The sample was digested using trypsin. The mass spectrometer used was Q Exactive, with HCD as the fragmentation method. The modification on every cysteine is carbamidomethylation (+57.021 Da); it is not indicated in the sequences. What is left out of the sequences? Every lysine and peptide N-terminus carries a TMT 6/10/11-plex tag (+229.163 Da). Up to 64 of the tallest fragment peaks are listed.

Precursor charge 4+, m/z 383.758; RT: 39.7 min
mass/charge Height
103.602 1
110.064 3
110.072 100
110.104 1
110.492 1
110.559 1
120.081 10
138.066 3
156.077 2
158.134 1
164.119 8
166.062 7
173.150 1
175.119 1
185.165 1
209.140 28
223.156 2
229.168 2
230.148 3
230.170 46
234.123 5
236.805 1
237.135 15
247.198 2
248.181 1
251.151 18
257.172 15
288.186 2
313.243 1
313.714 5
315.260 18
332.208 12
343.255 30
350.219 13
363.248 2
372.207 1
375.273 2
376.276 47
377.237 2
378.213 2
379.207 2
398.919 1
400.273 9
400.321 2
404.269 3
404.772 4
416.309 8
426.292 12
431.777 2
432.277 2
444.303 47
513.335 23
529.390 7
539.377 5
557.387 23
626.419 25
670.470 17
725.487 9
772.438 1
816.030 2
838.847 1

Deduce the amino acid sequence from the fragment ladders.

Given a precursor m/z of 383.758 and a charge of 4+, the neutral mass equals 1531.003 Da.

Here is the y series, read from the C-terminus and starting from water plus a proton (19.018):
y1 376.276: +357.258 = K(+229.16)
y2 513.335: +137.059 = H
y3 626.419: +113.084 = L/I
y4 725.487: +99.068 = V
Delta (MH+ - last y): 806.52 = a gap that this step does not resolve

b series (read from the N-terminus; start 1.007, a proton):
b1 343.255: +342.248 = L/I with the terminal +229.16
b2 444.303: +101.048 = T
b3 557.387: +113.084 = L/I
b4 670.470: +113.083 = L/I

Given the precursor mass, the b ion at 670.470 and the y ion at 725.487 break bonds that are 137.06 apart: H

Assigned peptide LTLLHVLHK, theoretical mass 1531.002 Da. The ladders do not distinguish L from I.

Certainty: 0.99
Interpreted peaks: 110.072: immonium H; 209.140: internal HV-CO; 223.156: internal LH-CO; 230.170: intact tag; 237.135: internal HV; 251.151: internal LH; 257.172: y2^2; 288.186: y5^3; 313.714: y3^2; 315.260: a1; 343.255: b1; 350.219: internal LHV; 363.248: y4^2; 376.276: y1; 404.269: b5^2; 416.309: a2; 426.292: b2-H2O; 431.777: y5^2; 432.277: y5^2+i; 444.303: b2; 513.335: y2; 529.390: a3; 539.377: b3-H2O; 557.387: b3; 626.419: y3; 670.470: b4; 725.487: y4